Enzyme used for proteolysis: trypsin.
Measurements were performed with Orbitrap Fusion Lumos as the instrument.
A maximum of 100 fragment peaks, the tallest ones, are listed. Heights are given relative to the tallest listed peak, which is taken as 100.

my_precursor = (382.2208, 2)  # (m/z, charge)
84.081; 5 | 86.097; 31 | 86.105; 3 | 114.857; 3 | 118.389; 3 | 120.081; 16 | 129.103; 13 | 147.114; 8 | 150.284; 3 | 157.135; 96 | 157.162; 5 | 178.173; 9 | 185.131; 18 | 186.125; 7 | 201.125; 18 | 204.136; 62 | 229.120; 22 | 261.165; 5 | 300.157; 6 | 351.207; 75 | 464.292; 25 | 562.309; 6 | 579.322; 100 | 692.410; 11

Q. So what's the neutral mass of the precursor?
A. Taking the proton mass 1.00728 off the m/z and then multiplying by 2 gives 762.427 Da.

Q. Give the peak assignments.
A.
y1 +K: 147.114
y2 +G: 204.136
y3 +F: 351.207
y4 +L: 464.292
y5 +D: 579.322
y6 +L: 692.410
b2 +AL: 185.131
b3 +D: 300.157
y1-18: 129.103
y2-18: 186.125
a2: 157.135
LD-28 internal: 201.125
LD internal: 229.120
LF internal: 261.165
K-17 immonium: 84.081
L/I immonium: 86.097
F immonium: 120.081

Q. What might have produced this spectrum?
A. ALDLFGK (confidence 99%)

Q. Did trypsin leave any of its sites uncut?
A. It has none.

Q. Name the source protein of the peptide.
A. Regulatory protein zeste (prod, Q7JNE1), residues 104 to 110.

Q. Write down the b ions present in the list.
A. b2 and b3.